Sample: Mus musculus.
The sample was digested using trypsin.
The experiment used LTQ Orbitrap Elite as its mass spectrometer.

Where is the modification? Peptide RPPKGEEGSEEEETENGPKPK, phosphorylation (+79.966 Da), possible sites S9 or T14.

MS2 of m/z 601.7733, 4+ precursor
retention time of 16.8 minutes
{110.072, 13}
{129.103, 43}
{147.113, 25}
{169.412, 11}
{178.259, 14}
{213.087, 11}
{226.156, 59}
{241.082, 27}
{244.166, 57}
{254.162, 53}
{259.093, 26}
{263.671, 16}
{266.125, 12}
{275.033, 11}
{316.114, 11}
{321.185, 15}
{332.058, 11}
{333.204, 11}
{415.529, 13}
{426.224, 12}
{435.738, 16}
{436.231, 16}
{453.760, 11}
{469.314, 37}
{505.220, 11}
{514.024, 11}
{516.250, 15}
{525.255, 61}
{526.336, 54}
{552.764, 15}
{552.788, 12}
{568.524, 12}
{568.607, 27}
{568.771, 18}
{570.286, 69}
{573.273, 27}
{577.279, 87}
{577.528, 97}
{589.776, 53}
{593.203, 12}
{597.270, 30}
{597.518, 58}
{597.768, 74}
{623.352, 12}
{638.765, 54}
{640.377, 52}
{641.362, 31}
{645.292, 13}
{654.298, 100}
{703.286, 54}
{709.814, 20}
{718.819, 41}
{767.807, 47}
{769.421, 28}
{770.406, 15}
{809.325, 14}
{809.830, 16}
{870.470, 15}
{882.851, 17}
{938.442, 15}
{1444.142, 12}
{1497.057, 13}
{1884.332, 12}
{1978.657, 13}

Site: S9. Peptide: RPPKGEEGS(ph)EEEETENGPKPK. Supporting ion data: b11²⁺ at 638.765, b12²⁺ at 703.286 and b13²⁺ at 767.807. Fit: S9, not T14.

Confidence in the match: 0.99
Annotated peaks: 129.103: y1-H2O | 147.113: y1 | 226.156: y2-H2O | 241.082: int. EE-H2O | 244.166: y2 | 254.162: b2 | 259.093: int. EE | 263.671: y5²⁺ | 316.114: int. GEE | 333.204: b3-H2O | 426.224: b8²⁺ | 435.738: y8²⁺ | 469.314: y4 | 525.255: b10-H3PO4²⁺ | 526.336: y5 | 577.279: p-H3PO4⁴⁺ | 577.528: p-H3PO4⁴⁺ iso1 | 589.776: b11-H3PO4²⁺ | 597.270: p-H2O⁴⁺ | 597.518: p-NH3⁴⁺ | 597.768: p-NH3⁴⁺ iso1 | 623.352: y6-NH3 | 638.765: b11²⁺ | 640.377: y6 | 654.298: b12-H3PO4²⁺ | 703.286: b12²⁺ | 718.819: b13-H3PO4²⁺ | 767.807: b13²⁺ | 769.421: y7 | 809.325: b14-H2O²⁺ | 809.830: b14-H2O²⁺ iso1 | 870.470: y8 | 882.851: b15²⁺